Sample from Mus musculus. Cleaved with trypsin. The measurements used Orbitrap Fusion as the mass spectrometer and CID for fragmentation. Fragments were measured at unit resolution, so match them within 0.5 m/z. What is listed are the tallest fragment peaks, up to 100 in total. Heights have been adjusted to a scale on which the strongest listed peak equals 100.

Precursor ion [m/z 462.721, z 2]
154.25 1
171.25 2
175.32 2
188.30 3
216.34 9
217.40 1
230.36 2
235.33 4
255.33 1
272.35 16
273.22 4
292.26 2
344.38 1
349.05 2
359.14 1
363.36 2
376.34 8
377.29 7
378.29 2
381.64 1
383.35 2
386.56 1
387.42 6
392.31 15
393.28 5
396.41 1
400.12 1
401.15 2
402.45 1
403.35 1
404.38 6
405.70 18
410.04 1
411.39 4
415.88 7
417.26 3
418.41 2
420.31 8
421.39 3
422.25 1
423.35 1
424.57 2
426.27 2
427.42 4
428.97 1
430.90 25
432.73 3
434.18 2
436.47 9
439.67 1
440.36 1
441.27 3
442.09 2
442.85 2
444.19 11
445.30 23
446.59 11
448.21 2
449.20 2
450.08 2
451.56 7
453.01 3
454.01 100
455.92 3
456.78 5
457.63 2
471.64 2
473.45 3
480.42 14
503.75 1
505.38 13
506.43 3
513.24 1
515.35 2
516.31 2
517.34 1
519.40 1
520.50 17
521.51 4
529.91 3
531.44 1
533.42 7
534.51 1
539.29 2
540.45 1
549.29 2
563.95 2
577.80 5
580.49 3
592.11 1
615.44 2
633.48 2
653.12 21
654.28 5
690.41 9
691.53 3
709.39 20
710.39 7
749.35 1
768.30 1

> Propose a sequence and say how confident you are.
NTGFIGC[+57.0215]R 95%

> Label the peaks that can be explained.
454.01 parent-H2O++, 709.39 y6, 392.31 y3, 505.38 y4, 216.34 b2, 420.31 b4, 710.39 y6 M+1, 533.42 b5, 393.28 y3 M+1, 188.30 a2, 506.43 y4 M+1, 421.39 b4 M+1, 516.31 b5-NH3, 175.32 y1, 534.51 b5 M+1

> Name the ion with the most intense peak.
That's parent-H2O++ at m/z 454.01, in other words the whole peptide after loss of water.